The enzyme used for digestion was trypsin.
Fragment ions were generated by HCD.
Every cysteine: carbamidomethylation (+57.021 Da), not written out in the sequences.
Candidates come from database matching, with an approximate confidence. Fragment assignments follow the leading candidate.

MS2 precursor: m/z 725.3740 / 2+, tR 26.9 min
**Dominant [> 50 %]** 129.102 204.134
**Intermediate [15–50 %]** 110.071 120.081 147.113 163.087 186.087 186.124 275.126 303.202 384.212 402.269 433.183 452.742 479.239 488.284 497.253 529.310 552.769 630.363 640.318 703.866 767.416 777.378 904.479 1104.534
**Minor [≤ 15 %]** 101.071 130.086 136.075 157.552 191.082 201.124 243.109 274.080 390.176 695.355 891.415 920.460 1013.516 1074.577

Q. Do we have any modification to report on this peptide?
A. Yes, this peptide carries carbamylation on the N-terminus.

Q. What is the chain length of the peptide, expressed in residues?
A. Number of residues: 14.

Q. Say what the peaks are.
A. 147.113 y1, 204.134 y2, 303.202 y3, 488.284 y5, 630.363 y7, 767.416 y8, 384.212 y8++, 904.479 y9, 452.742 y9++, 1074.577 y11, 191.082 b1, 433.183 b4, 891.415 b8, 129.102 y1-H2O, 130.086 y1-NH3, 186.124 y2-H2O, 163.087 a1, 186.087 GQ internal, 243.109 GQG internal, 275.126 HH internal, 101.071 Imm-Q, 110.071 Imm-H, 120.081 Imm-F

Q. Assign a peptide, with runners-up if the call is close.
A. (carb)-FGQGIHHAAGQVGK
Probability: 0.99